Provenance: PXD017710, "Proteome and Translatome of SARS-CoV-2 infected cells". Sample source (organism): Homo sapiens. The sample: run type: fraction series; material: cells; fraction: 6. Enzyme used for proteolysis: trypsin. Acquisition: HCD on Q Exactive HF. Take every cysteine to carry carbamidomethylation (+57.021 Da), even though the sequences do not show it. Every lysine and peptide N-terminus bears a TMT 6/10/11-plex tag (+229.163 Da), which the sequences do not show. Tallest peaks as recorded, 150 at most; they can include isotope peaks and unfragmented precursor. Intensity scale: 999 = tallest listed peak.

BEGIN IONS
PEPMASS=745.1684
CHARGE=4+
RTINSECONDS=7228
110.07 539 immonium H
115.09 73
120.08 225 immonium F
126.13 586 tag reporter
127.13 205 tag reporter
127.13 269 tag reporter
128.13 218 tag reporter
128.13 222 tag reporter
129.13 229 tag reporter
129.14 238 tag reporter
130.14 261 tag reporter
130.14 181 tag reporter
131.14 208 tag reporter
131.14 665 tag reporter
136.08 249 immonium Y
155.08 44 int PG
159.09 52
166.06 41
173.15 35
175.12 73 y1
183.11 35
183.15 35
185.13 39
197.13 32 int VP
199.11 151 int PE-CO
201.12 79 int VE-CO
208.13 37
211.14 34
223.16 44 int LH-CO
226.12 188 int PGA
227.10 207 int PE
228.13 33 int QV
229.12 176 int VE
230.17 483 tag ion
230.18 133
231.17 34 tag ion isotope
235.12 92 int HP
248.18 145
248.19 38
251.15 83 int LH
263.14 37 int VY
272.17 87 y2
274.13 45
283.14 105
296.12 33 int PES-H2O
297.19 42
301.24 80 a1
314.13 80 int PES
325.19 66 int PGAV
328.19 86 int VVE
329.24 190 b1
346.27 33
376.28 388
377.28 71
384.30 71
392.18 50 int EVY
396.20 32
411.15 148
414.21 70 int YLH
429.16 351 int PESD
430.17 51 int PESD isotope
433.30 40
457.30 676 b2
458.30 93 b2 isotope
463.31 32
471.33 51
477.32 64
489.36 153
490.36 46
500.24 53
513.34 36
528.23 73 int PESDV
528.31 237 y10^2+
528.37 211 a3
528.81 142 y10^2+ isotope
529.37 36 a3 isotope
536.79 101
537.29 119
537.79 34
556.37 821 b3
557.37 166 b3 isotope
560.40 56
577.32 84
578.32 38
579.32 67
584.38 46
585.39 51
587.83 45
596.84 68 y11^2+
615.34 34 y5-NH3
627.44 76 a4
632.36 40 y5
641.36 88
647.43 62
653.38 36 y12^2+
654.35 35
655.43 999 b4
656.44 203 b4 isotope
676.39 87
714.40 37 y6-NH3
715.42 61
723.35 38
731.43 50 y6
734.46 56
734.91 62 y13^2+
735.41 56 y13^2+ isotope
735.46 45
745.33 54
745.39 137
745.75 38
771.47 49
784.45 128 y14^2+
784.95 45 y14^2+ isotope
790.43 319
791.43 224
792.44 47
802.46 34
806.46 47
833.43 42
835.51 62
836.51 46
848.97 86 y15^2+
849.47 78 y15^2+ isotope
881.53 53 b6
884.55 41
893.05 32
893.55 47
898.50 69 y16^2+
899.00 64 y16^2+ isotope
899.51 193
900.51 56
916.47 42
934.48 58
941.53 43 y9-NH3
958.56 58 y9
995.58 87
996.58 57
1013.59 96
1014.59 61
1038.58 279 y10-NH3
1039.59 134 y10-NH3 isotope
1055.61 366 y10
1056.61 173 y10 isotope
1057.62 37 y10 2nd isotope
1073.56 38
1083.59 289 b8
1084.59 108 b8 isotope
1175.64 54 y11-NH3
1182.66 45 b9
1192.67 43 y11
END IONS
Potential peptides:
1. VQVVPESDVVEVYLHPGAVVFGRPR	0.99
PTMs: only the fixed ones; Error: +1.9 ppm; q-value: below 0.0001; Protein's organism: Homo sapiens; Measured neutral mass: 2976.644 Da; Order not fixed by the main ion series: P5-E6, S7-D8, G17-V19, F21-R23